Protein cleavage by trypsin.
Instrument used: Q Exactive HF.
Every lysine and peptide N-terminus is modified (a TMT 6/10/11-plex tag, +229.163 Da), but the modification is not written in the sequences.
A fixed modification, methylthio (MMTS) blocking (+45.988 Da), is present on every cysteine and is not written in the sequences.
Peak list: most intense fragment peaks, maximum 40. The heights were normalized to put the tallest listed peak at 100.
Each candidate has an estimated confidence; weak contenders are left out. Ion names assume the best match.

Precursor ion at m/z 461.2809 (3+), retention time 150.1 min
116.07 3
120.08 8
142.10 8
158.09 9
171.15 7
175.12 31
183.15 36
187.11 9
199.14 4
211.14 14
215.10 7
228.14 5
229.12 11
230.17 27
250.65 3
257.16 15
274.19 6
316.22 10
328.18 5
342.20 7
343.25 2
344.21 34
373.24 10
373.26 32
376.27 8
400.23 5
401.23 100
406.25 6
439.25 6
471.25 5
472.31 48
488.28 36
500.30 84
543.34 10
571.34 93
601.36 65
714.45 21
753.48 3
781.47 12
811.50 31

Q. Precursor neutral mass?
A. The expression (m/z − 1.00728) × 3 evaluates to 1380.821 Da.

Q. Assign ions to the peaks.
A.
158.09 y1-NH3
171.15 int. VV-CO
175.12 y1
183.15 int. PI-CO
187.11 int. DV-CO
199.14 int. VV
211.14 int. PI
215.10 int. DV
229.12 int. ID
230.17 tag ion
257.16 y2-NH3
274.19 y2
316.22 a1
328.18 int. IDV
342.20 int. IID
344.21 b1
373.24 a2
373.26 y3
401.23 b2
406.25 y7^2+
439.25 int. PIID
471.25 y4-NH3
472.31 a3
488.28 y4
500.30 b3
543.34 a4
571.34 b4
601.36 y5
714.45 y6
753.48 a6
781.47 b6
811.50 y7

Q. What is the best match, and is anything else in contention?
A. NGVAPIIDVVR
ID confidence: very high, 99%

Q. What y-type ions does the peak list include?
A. y1, y2, y3, y4, y5, y6 and y7.

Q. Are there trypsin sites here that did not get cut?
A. No, none.

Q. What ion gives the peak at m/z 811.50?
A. m/z 811.50 is due to y7, that is, the last 7 residues (PIIDVVR), charge 1+.

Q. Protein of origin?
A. Large ribosomal subunit protein uL15 (Rpl27a, P18445, Rattus norvegicus), residues 95 to 105 (not unique: other genes encoding it, 2).